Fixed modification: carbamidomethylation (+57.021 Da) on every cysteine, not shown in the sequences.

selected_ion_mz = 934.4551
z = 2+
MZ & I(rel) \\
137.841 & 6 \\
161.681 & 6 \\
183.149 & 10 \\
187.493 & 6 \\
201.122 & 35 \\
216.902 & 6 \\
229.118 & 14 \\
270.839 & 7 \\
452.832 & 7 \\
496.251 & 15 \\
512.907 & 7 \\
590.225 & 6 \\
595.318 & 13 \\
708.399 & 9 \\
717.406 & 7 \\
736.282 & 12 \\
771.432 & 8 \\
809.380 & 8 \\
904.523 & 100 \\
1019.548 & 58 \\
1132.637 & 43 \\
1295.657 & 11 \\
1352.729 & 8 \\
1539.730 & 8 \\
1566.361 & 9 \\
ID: DIDGDGYIDPVIVYGTR (firm)
PTMs: none
Calculated monoisotopic mass: 1866.9000 Da
Mass error: -2.3 ppm
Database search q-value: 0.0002
Source protein: Uncharacterized protein (Fjoh_2356, A5FHD7)
Residues whose order the peaks leave open: D1-I2, D3-D5, G6-Y7, P10-V11, Y14-R17
Assignments:
mz,ion
904.523,y8
1019.548,y9
1132.637,y10
201.122,a2
496.251,y4
229.118,b2
595.318,y5
736.282,b7
708.399,y6
1352.729,y12

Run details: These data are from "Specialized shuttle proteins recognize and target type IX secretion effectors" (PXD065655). The sample analysed here came from Flavobacterium johnsoniae. Recorded for this sample: strain: CJ1827 (streptomycin-resistant derivative of ATCC 17061); material: cell lysate; medium: Casitone Yeast Extract (CYE); extract: anti-GFP co-immunoprecipitation after DSSO cross-linking. The sample was digested using trypsin. The mass spectrometer was Q Exactive Plus. Fragments with a clear isotope pattern were recalculated as singly charged ions.